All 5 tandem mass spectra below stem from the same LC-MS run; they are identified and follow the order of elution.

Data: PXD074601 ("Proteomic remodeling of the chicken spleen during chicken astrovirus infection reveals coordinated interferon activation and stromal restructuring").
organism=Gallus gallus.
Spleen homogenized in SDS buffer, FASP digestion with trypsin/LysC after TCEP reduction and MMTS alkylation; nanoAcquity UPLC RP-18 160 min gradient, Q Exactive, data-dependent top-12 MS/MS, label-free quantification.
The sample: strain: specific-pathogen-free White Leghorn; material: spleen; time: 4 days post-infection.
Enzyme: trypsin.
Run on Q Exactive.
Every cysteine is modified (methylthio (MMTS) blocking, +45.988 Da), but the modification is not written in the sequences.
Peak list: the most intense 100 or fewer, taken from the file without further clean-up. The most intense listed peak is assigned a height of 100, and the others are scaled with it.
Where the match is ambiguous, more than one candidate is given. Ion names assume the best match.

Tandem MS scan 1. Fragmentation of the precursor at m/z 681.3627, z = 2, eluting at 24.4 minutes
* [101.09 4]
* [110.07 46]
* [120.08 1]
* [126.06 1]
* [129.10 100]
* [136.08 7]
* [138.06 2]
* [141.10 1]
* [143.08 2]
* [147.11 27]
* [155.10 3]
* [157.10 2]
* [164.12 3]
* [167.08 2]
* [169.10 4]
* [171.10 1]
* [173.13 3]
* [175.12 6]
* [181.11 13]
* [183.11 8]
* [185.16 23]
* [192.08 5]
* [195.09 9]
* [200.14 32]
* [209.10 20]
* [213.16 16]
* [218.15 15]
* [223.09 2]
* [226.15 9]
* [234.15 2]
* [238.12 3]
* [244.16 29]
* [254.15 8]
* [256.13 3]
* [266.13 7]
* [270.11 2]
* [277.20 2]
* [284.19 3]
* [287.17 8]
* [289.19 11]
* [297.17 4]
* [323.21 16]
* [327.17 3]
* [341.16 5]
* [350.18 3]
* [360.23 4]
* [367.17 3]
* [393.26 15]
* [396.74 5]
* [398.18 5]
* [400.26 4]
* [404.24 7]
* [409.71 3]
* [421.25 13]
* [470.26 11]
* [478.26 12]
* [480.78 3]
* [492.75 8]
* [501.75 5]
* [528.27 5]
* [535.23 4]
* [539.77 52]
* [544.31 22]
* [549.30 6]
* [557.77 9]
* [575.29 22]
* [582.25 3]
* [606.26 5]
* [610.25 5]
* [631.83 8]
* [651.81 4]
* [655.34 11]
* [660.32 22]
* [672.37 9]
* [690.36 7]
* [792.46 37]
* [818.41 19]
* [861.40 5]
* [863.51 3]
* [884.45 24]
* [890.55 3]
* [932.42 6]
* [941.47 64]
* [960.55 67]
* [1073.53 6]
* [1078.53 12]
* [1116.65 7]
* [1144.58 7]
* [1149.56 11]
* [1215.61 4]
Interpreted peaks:
m/z 147.11: y1
m/z 218.15: y2
m/z 289.19: y3
m/z 360.23: y4
m/z 544.31: y6
m/z 672.37: y7
m/z 884.45: y9
m/z 941.47: y10
m/z 1078.53: y11
m/z 539.77: y11++
m/z 1149.56: y12
m/z 575.29: y12++
m/z 631.83: y13++
m/z 213.16: b2
m/z 284.19: b3
m/z 421.25: b4
m/z 690.36: b7
m/z 818.41: b8
m/z 409.71: b8++
m/z 501.75: b10++
m/z 1073.53: b11
m/z 1144.58: b12
m/z 1215.61: b13
m/z 129.10: y1-H2O
m/z 200.14: y2-H2O
m/z 655.34: y7-NH3
m/z 492.75: b10-H2O++
m/z 528.27: b11-H2O++
m/z 393.26: a4
m/z 143.08: int AA
m/z 181.11: int AH-CO
m/z 209.10: int AH
m/z 238.12: int PSA-H2O
m/z 256.13: int PSA
m/z 270.11: int GPD
m/z 327.17: int PSAA
m/z 110.07: H immonium
Interpretation: VIAHGPDQPSAAAK
Confidence in the match: confident

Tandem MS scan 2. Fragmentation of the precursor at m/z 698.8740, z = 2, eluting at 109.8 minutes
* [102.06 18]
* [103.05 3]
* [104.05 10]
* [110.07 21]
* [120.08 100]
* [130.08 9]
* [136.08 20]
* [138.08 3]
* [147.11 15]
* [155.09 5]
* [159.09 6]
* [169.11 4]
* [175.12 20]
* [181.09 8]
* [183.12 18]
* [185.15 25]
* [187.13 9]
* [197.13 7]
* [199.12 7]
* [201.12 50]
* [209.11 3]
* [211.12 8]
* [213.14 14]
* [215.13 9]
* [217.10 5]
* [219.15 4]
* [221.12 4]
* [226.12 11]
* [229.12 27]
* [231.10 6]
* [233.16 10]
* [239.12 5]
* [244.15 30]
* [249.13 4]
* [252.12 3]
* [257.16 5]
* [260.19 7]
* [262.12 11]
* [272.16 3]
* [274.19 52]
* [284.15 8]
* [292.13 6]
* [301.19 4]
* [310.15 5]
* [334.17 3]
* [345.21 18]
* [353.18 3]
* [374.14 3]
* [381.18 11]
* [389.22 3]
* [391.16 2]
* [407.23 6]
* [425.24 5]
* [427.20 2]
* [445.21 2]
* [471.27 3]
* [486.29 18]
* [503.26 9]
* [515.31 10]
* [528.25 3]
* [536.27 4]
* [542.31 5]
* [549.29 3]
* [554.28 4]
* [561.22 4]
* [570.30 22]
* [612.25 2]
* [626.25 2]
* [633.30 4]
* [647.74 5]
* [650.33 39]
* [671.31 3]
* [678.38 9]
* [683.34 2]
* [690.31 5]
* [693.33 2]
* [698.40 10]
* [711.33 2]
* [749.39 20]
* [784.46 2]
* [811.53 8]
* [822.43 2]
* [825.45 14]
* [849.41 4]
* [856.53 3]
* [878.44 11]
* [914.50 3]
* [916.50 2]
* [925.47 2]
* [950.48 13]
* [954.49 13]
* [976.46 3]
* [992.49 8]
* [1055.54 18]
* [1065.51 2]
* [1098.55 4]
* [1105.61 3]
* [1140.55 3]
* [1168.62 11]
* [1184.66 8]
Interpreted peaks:
m/z 147.11: y1
m/z 345.21: y3
m/z 678.38: y6
m/z 825.45: y7
m/z 954.49: y8
m/z 1055.54: y9
m/z 1168.62: y10
m/z 229.12: b2
m/z 425.24: b4-H2O
m/z 554.28: b5-H2O
m/z 102.06: a1
m/z 201.12: a2
m/z 272.16: int GIT
m/z 120.08: F immonium
m/z 136.08: Y immonium
Interpretation: EVLTEFYGITPK
Confidence in the match: confident

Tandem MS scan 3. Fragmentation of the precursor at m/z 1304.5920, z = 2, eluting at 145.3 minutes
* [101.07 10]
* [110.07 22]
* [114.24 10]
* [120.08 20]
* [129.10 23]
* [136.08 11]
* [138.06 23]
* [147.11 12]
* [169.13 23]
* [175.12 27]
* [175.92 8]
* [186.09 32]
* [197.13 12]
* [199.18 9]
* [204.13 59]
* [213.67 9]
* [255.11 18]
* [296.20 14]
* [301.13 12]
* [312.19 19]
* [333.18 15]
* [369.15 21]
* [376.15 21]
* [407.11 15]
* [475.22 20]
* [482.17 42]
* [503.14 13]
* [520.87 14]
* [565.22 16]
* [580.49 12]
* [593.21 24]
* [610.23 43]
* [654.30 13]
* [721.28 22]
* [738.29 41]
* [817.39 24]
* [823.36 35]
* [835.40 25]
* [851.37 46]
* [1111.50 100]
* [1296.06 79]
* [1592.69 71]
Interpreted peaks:
m/z 147.11: y1
m/z 333.18: y3
m/z 482.17: y4
m/z 610.23: y5
m/z 738.29: y6
m/z 851.37: y7
m/z 1111.50: y19++
m/z 186.09: b2
m/z 835.40: b8
m/z 129.10: y1-H2O
m/z 593.21: y5-NH3
m/z 1592.69: y14-H2O
m/z 255.11: b3-H2O
m/z 369.15: b4-H2O
m/z 817.39: b8-H2O
m/z 1296.06: p-NH3++
m/z 312.19: int PLT
m/z 407.11: int QCE
m/z 101.07: Q immonium
m/z 110.07: H immonium
m/z 136.08: Y immonium
Interpretation: NASNPLTHYDTTAEEILQQCEGK
Confidence in the match: probable

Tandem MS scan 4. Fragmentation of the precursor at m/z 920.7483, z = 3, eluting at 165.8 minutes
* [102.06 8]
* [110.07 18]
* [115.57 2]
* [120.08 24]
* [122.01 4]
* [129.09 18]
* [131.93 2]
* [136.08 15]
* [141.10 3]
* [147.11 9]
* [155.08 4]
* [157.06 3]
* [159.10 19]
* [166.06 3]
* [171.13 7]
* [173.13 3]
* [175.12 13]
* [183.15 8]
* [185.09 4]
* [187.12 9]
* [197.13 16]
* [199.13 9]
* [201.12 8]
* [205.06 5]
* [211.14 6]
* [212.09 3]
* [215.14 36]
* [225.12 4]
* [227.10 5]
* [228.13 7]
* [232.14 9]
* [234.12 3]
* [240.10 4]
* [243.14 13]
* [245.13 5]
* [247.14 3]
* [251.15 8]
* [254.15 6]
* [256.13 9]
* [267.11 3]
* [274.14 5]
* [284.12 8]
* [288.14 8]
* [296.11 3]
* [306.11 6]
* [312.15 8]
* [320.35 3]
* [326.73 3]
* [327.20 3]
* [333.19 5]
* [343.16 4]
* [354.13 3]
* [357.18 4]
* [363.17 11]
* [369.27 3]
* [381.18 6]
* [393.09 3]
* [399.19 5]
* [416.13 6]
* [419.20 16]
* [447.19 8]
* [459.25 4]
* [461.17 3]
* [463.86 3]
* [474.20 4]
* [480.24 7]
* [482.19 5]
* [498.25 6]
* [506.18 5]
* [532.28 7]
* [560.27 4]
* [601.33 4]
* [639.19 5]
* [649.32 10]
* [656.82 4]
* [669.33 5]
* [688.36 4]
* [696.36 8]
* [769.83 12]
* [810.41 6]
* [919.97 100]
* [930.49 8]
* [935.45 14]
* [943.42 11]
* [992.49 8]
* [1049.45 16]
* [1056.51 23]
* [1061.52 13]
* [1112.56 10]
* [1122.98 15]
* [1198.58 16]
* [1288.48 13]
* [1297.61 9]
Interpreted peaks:
m/z 147.11: y1
m/z 333.19: y2
m/z 482.19: y3
m/z 1288.48: y11
m/z 769.83: y13++
m/z 943.42: y16++
m/z 1049.45: y18++
m/z 1122.98: y19++
m/z 243.14: b2
m/z 225.12: b2-H2O
m/z 312.15: b3-H2O
m/z 399.19: b4-H2O
m/z 498.25: b5-H2O
m/z 102.06: a1
m/z 215.14: a2
m/z 228.13: int LGG
m/z 256.13: int SSV-H2O
m/z 274.14: int SSV
m/z 343.16: int LGGD
m/z 447.19: int PDAY
m/z 560.27: int PDAYI
m/z 110.07: H immonium
m/z 120.08: F immonium
m/z 136.08: Y immonium
Interpretation: EISSVFPDAYIHLGGDEVSFDCWK
Confidence in the match: probable

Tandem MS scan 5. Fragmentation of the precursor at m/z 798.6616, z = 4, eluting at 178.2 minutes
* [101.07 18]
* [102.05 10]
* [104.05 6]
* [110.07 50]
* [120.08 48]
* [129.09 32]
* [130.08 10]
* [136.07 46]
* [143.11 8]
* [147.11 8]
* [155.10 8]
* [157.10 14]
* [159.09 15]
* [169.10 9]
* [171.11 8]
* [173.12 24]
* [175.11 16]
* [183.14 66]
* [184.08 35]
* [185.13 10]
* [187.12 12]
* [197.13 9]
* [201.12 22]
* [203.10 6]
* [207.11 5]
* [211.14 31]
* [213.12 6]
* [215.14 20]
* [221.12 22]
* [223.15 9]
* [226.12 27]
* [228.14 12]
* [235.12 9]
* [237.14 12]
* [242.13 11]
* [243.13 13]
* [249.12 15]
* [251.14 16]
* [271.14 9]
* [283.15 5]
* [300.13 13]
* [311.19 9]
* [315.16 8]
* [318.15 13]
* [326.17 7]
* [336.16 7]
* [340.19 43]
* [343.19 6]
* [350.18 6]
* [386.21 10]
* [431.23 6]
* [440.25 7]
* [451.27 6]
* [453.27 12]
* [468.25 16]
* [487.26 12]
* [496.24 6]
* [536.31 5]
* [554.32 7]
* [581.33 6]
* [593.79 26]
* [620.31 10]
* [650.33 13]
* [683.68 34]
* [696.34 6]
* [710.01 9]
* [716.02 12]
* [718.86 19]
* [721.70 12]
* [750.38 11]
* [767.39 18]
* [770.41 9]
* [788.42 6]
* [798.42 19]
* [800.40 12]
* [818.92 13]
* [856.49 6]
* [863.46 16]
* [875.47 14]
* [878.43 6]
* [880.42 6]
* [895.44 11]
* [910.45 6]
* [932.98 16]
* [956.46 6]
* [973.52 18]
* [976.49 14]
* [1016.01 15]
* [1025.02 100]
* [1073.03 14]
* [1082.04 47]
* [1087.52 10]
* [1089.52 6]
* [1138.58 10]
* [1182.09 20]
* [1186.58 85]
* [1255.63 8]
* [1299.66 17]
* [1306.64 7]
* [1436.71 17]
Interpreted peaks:
m/z 386.21: y3
m/z 620.31: y5
m/z 767.39: y6
m/z 895.44: y7
m/z 1089.52: y9
m/z 1186.58: y10
m/z 593.79: y10++
m/z 1299.66: y11
m/z 650.33: y11++
m/z 1436.71: y12
m/z 718.86: y12++
m/z 818.92: y14++
m/z 875.47: y15++
m/z 932.98: y16++
m/z 976.49: y17++
m/z 1025.02: y18++
m/z 683.68: y18+++
m/z 1082.04: y19++
m/z 721.70: y19+++
m/z 1138.58: y20++
m/z 1182.09: y21++
m/z 1255.63: y22++
m/z 226.12: b3
m/z 468.25: b5
m/z 581.33: b6
m/z 1016.01: y18-H2O++
m/z 1073.03: y19-H2O++
m/z 101.07: a2
m/z 440.25: a5
m/z 237.14: int VH
m/z 249.12: int TF
m/z 318.15: int TFS-H2O
m/z 336.16: int TFS
m/z 340.19: int PIE
m/z 451.27: int LTVH
m/z 453.27: int PIEI
m/z 554.32: int PIEIT
m/z 110.07: H immonium
m/z 120.08: F immonium
Interpretation: GAPIEITFSINPSDLTVHLPGHQFSFPNR
Confidence in the match: confident